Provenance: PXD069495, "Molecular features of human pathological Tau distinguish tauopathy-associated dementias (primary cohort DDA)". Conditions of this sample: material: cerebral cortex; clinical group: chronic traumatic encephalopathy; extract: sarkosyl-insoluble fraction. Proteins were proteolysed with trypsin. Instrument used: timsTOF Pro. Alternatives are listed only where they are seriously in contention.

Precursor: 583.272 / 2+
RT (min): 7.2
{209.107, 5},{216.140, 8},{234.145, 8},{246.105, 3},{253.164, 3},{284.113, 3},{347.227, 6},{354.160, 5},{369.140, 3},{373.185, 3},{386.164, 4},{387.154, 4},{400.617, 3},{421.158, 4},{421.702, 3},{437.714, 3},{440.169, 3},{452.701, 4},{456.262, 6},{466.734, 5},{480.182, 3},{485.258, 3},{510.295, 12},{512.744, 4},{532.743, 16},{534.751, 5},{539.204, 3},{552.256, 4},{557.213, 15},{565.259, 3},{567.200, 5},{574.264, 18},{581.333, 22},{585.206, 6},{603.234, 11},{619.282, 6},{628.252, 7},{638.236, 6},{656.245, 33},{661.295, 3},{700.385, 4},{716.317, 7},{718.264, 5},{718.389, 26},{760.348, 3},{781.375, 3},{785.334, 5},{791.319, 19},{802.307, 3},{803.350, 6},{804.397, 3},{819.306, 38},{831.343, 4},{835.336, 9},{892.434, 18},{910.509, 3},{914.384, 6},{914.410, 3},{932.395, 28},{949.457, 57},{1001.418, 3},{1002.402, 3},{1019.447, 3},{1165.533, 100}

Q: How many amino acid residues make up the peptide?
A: The peptide is 10 residues long.

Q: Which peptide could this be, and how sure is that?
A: TDGC[Propionamide]HAYLSK (0.99)

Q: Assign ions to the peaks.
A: 234.145 -> y2; 246.105 -> a3; 347.227 -> y3; 437.714 -> y7-H2O++; 440.169 -> internal GC[Propionamide]HA; 510.295 -> y4; 532.743 -> y9++; 557.213 -> a5; 567.200 -> b5-H2O; 574.264 -> parent-H2O++; 581.333 -> y5; 585.206 -> b5; 628.252 -> a6; 638.236 -> b6-H2O; 656.245 -> b6; 700.385 -> y6-H2O; 718.389 -> y6; 791.319 -> a7; 819.306 -> b7; 892.434 -> y7; 914.384 -> b8-H2O; 932.395 -> b8; 949.457 -> y8; 1001.418 -> b9-H2O; 1165.533 -> parent